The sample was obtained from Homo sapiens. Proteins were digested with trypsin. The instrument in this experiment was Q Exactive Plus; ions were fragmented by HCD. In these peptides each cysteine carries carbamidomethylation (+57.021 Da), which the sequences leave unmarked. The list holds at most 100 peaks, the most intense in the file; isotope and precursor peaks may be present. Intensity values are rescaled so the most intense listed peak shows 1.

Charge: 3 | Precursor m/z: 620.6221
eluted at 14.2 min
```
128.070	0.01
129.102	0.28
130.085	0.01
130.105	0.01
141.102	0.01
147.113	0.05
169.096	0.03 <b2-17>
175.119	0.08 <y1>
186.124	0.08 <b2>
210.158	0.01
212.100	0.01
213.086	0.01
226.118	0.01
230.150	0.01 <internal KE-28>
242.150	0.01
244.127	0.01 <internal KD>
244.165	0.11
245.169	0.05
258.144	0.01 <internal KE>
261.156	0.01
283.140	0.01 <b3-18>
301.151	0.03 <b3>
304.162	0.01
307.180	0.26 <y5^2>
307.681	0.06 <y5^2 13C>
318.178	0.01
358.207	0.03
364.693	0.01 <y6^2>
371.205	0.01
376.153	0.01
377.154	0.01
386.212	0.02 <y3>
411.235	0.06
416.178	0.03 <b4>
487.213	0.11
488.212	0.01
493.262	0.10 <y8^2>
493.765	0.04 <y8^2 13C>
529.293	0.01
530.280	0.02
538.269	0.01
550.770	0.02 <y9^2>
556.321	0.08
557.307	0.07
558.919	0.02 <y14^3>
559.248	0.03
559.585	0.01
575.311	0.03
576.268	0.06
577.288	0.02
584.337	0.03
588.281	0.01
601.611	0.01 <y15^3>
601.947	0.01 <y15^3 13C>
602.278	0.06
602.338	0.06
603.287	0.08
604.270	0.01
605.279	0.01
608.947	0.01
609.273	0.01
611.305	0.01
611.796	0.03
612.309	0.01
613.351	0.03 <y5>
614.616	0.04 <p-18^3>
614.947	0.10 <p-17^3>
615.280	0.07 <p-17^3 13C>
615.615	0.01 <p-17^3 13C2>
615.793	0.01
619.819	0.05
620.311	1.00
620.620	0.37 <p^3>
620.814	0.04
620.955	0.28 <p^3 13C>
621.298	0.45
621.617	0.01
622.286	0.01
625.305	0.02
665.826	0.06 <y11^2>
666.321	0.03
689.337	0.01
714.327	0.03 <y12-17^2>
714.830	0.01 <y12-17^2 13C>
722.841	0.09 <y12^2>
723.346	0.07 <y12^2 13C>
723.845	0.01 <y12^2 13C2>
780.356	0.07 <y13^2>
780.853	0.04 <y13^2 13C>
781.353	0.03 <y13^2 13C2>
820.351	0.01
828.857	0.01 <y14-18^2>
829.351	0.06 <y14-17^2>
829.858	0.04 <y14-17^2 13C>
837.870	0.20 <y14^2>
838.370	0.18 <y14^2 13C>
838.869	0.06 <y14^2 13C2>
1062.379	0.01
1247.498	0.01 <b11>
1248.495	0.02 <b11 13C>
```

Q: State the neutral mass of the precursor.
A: Using (m/z − 1.00728) × 3, the mass is 1858.844 Da.

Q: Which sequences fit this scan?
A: GKDDNTEDKEDARPNR
Est. probability: 99%